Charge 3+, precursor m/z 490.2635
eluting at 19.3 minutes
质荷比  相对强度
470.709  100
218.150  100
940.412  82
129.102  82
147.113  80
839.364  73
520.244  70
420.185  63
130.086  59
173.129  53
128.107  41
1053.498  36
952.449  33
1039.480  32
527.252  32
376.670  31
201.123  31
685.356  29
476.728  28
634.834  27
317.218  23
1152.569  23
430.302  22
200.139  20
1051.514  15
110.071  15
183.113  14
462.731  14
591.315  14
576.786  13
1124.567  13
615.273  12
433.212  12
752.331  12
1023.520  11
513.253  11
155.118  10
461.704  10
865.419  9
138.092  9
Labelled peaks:
147.113	y1
218.150	y2
317.218	y3
430.302	y4
591.315	y10^2+
634.834	y11^2+
685.356	y12^2+
201.123	b2
462.731	b8^2+
1039.480	b9
520.244	b9^2+
1152.569	b10
576.786	b10^2+
129.102	y1-H2O
130.086	y1-NH3
200.139	y2-H2O
183.113	b2-H2O
173.129	a2
1124.567	a10
110.071	H immonium
Call: VTSHDREVDIVAK
P(correct): 99%
Formula: C62H105N19O22 | Monoisotopic mass: 1467.7682 Da

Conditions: Recorded for this sample: run type: standard. Note that fragmentation was by HCD. The peptides are synthetic standards.